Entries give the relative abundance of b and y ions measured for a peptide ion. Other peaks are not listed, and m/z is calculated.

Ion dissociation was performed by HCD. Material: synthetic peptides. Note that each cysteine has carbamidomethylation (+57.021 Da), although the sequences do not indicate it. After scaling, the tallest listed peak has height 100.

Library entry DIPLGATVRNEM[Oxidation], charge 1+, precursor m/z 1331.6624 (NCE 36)
    [229.118]=7 (b2)
    [326.171]=18 (b3)
    [496.277]=12 (b5)
    [567.314]=12 (b6)
    [668.361]=16 (b7)
    [767.430]=10 (b8)
    [923.531]=66 (b9)
    [1037.574]=22 (b10)
    [1103.551]=13 (y10)
    [1166.616]=95 (b11)
    [1216.635]=100 (y11)

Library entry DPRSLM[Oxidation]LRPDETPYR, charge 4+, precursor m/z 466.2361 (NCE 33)
    [175.119]=26 (y1)
    [213.087]=3 (b2)
    [218.121]=24 (y3²⁺)
    [228.614]=1 (b4²⁺)
    [268.645]=1 (y4²⁺)
    [285.156]=1 (b5²⁺)
    [329.180]=1 (b8³⁺)
    [338.182]=23 (y2)
    [358.673]=2 (b6²⁺)
    [361.531]=2 (b9³⁺)
    [369.188]=2 (b3)
    [399.873]=1 (b10³⁺)
    [435.235]=100 (y3)
    [456.220]=4 (b4)
    [493.266]=3 (b8²⁺)
    [517.257]=2 (y8²⁺)
    [536.283]=7 (y4)
    [541.792]=59 (b9²⁺)
    [550.619]=2 (y13³⁺)
    [569.304]=6 (b5)
    [573.799]=10 (y9²⁺)
    [582.970]=2 (y14³⁺)
    [599.306]=8 (b10²⁺)
    [647.316]=7 (y10²⁺)
    [663.827]=9 (b11²⁺)
    [665.325]=2 (y5)
    [714.351]=1 (b12²⁺)
    [716.340]=1 (b6)
    [877.405]=2 (y7)

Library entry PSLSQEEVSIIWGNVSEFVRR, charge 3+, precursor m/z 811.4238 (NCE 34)
    [175.119]=28 (y1)
    [185.092]=51 (b2)
    [298.176]=14 (b3)
    [385.208]=11 (b4)
    [625.325]=13 (y10²⁺)
    [681.867]=14 (y11²⁺)
    [738.410]=11 (y12²⁺)
    [771.352]=5 (b7)
    [781.926]=33 (y13²⁺)
    [793.432]=9 (y6)
    [831.460]=32 (y14²⁺)
    [870.420]=6 (b8)
    [895.981]=53 (y15²⁺)
    [960.502]=66 (y16²⁺)
    [1024.532]=42 (y17²⁺)
    [1068.048]=100 (y18²⁺)
    [1124.590]=43 (y19²⁺)
    [1168.106]=54 (y20²⁺)
    [1249.644]=9 (y10)

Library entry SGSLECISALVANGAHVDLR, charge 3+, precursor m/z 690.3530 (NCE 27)
    [145.061]=9 (b2)
    [175.119]=7 (y1)
    [232.093]=37 (b3)
    [288.203]=59 (y2)
    [345.177]=13 (b4)
    [384.212]=2 (y7²⁺)
    [403.230]=8 (y3)
    [441.233]=7 (y8²⁺)
    [474.219]=22 (b5)
    [476.752]=15 (y9²⁺)
    [502.298]=5 (y4)
    [526.286]=16 (y10²⁺)
    [582.828]=18 (y11²⁺)
    [618.346]=23 (y12²⁺)
    [634.250]=9 (b6)
    [639.357]=11 (y5)
    [661.862]=85 (y13²⁺)
    [710.394]=6 (y6)
    [718.404]=45 (y14²⁺)
    [747.334]=8 (b7)
    [767.416]=14 (y7)
    [784.380]=2 (b16²⁺)
    [798.420]=100 (y15²⁺)
    [834.366]=2 (b8)
    [862.941]=87 (y16²⁺)
    [881.459]=18 (y8)
    [891.428]=5 (b18²⁺)
    [905.403]=2 (b9)
    [919.483]=14 (y17²⁺)
    [952.496]=34 (y9)
    [962.999]=7 (y18²⁺)
    [991.510]=2 (y19²⁺)
    [1018.487]=5 (b10)
    [1051.564]=20 (y10)
    [1117.556]=2 (b11)
    [1164.648]=5 (y11)
    [1235.686]=3 (y12)
    [1322.718]=7 (y13)

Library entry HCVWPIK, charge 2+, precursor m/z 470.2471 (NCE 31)
    [147.113]=100 (y1)
    [260.197]=22 (y2)
    [292.126]=31 (b4²⁺)
    [298.097]=25 (b2)
    [340.652]=13 (b5²⁺)
    [357.250]=41 (y3)
    [397.165]=21 (b3)
    [543.329]=90 (y4)
    [583.245]=66 (b4)
    [802.428]=32 (y6)

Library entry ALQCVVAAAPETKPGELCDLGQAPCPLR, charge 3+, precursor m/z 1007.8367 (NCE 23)
    [175.119]=7 (y1)
    [185.128]=5 (b2)
    [313.187]=10 (b3)
    [385.256]=5 (y3)
    [473.218]=11 (b4)
    [572.286]=24 (b5)
    [642.339]=17 (y5)
    [671.354]=24 (b6)
    [700.345]=3 (y12²⁺)
    [713.376]=9 (y6)
    [742.392]=18 (b7)
    [813.429]=19 (b8)
    [841.435]=3 (y7)
    [841.903]=8 (y15²⁺)
    [884.466]=31 (b9)
    [898.456]=11 (y8)
    [905.951]=5 (y16²⁺)
    [956.474]=5 (y17²⁺)
    [1011.540]=8 (y9)
    [1062.527]=4 (b20²⁺)
    [1069.522]=100 (y19²⁺)
    [1105.041]=58 (y20²⁺)
    [1126.567]=4 (y10)
    [1140.559]=52 (y21²⁺)
    [1155.067]=3 (b22²⁺)
    [1176.078]=57 (y22²⁺)
    [1190.585]=7 (b23²⁺)
    [1225.612]=56 (y23²⁺)
    [1275.146]=14 (y24²⁺)
    [1286.598]=3 (y11)
    [1355.161]=13 (y25²⁺)
    [1682.799]=4 (y15)